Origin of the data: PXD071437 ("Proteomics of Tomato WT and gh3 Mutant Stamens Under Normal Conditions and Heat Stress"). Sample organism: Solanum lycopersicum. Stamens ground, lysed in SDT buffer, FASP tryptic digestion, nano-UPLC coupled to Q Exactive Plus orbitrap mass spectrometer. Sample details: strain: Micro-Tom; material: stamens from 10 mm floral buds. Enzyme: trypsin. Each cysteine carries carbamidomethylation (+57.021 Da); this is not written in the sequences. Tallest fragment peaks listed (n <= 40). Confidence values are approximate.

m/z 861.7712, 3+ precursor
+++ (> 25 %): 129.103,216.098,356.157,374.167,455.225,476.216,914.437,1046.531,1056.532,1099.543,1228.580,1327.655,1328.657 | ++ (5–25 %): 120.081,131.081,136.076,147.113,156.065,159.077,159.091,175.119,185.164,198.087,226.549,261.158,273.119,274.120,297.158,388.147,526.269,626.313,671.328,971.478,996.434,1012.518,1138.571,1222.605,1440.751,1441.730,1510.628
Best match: SANTVAVISDGQIVESGTHDDLLNK
Match probability: 90%
Not ruled out: nothing close
Molecular formula: C108H179N31O42; Calculated mass: 2582.2824 Da; Mass error: +3.6 ppm; Bond coverage: 11 of 24; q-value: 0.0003; Species: Solanum lycopersicum; Neutral mass: 2582.292 Da; Stretches of unproven order: S1-A2, V5-I8, S9-Q12, G17-L23
Ion assignments: {"y1-18": 129.103, "y2^2": 131.081, "y1": 147.113, "b2": 159.077, "internal-NT-18": 198.087, "internal-NT": 216.098, "y2": 261.158, "b3": 273.119, "b4-18": 356.157, "b4": 374.167, "internal-SDGQ": 388.147, "b5-18": 455.225, "b6-18": 526.269, "b7-17": 626.313, "y17^2": 914.437, "y9": 1012.518, "y10": 1099.543, "y11": 1228.580, "y12": 1327.655, "y12+i": 1328.657, "y13": 1440.751}